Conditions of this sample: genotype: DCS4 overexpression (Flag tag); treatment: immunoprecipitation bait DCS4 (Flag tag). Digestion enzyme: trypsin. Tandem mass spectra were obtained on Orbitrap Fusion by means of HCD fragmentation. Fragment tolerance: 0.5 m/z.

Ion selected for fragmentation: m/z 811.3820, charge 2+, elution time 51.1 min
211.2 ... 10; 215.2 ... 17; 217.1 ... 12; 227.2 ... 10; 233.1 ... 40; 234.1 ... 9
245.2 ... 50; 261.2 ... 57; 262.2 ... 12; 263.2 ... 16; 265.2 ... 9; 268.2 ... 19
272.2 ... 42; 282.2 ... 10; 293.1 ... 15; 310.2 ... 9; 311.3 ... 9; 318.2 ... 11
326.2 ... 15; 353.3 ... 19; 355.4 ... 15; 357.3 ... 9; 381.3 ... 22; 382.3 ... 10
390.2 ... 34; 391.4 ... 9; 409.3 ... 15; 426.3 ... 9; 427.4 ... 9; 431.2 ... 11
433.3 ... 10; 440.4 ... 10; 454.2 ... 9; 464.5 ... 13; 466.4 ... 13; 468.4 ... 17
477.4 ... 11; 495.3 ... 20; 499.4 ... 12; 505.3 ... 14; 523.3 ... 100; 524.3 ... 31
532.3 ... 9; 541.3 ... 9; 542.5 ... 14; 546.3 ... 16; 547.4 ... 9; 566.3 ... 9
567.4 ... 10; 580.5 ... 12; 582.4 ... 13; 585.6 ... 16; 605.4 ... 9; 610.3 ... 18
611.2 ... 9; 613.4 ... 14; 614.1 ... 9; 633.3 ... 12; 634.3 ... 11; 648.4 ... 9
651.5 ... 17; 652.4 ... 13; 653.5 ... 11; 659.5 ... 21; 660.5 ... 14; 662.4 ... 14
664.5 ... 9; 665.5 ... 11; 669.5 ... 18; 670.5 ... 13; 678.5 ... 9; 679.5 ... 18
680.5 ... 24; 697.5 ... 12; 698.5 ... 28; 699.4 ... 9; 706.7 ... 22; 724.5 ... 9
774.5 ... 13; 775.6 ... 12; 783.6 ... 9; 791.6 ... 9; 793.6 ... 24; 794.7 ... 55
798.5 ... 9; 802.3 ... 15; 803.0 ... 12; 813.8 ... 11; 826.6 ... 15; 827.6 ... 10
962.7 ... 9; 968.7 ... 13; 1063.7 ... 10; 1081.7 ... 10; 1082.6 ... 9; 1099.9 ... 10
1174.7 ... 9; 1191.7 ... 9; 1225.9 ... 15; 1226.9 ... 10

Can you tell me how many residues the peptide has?
The peptide is 15 residues long.

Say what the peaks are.
y2 +ED	263.2
y3 +Y	426.3
y4 +P	523.3
y5 +S	610.3
y11	1191.7
b2 +LT	215.2
b4 +ES	431.2
b7 +PGL	698.5
y2-H2O	245.2
y4-H2O	505.3
b3-H2O	326.2
b6-H2O	567.4
b11-H2O	1081.7
y4 isotope	524.3
y5 isotope	611.2
b7 isotope	699.4

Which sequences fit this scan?
LTESPGLINSSPYED
Confidence in the match: firm

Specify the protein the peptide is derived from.
Glycine cleavage system H protein 3, mitochondrial (GDH3, Q9LQL0), residues 118 to 132 (not unique: other genes encoding it, 3).

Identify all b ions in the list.
b2, b4 and b7.

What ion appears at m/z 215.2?
That's b2 at m/z 215.2, in other words the first 2 residues (LT), charge 1+.